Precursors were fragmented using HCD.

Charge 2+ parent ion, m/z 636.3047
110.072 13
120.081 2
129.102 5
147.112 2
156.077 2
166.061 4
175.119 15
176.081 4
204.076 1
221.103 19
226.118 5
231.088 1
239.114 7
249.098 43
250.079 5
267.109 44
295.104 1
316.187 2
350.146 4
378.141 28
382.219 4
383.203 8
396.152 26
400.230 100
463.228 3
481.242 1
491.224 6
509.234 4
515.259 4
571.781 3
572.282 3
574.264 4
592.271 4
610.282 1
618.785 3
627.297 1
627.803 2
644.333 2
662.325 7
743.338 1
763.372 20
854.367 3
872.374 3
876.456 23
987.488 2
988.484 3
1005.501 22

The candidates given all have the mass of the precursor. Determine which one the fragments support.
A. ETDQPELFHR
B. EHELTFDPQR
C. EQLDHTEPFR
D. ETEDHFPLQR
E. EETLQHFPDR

B
A count of matched b and y ions gives 2 for A, 13 for B, 2 for C, 2 for D and 2 for E.

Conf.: 0.99
Explained peaks: 110.072 [immonium H], 120.081 [immonium F], 175.119 [y1], 226.118 [int(PQ)], 239.114 [a2], 249.098 [b2-H2O], 267.109 [b2], 378.141 [b3-H2O], 382.219 [y3-H2O], 383.203 [y3-NH3], 396.152 [b3], 400.230 [y3], 481.242 [a4], 491.224 [b4-H2O], 509.234 [b4], 515.259 [y4], 571.781 [y9++], 572.282 [y9++ isotope], 592.271 [b5-H2O], 610.282 [b5], 627.297 [precursor-H2O++], 662.325 [y5], 763.372 [y6], 854.367 [b7-H2O], 872.374 [b7], 876.456 [y7], 987.488 [y8-H2O], 988.484 [y8-H2O isotope], 1005.501 [y8]